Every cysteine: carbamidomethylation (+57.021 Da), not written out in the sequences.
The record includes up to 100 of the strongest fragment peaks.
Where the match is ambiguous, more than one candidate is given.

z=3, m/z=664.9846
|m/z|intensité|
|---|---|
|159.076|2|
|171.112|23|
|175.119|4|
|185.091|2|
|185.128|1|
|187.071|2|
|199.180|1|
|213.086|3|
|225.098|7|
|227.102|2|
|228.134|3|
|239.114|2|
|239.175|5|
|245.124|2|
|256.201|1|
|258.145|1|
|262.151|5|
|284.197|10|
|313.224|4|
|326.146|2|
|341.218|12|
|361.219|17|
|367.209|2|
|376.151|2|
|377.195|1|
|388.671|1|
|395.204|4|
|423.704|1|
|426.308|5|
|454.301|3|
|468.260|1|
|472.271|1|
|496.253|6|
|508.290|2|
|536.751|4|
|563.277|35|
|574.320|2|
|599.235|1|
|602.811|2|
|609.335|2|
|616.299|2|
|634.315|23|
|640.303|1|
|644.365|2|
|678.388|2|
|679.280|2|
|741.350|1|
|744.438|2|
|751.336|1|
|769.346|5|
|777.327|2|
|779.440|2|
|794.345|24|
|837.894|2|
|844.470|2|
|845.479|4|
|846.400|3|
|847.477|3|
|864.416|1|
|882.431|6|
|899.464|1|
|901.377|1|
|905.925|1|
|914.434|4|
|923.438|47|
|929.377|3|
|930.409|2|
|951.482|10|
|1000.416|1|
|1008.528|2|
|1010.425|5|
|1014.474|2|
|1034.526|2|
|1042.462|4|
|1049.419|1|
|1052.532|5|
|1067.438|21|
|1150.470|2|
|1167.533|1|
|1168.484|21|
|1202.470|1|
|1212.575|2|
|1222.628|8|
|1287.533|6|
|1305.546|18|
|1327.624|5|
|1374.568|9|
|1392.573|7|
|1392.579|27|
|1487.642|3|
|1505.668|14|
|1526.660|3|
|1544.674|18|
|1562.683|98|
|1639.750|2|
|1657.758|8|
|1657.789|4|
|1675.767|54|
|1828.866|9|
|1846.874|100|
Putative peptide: GLIGISHTGSECASDVSRF (90%)
Elemental formula: C83H133N25O30S | Share of listed intensity explained: 9% | Bond coverage: 10 of 18 | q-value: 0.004 | Cleavage: one end was not made by the enzyme | Order taken from the database: G1-L2, S6-H7, G9-E11, A13-D15, V16-R18
Annotation: y4 at 508.290; b2 at 171.112; b3 at 284.197; b4 at 341.218; b5 at 454.301; b7 at 678.388; b8 at 779.440; b11 at 1052.532; b12 at 1212.575; b18++ at 914.434; b11-H2O at 1034.526; b18-NH3++ at 905.925; a3 at 256.201; a4 at 313.224; a5 at 426.308

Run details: The sample was prepared from Arabidopsis thaliana. The peptides result from digestion with trypsin. The spectra were recorded with HCD fragmentation.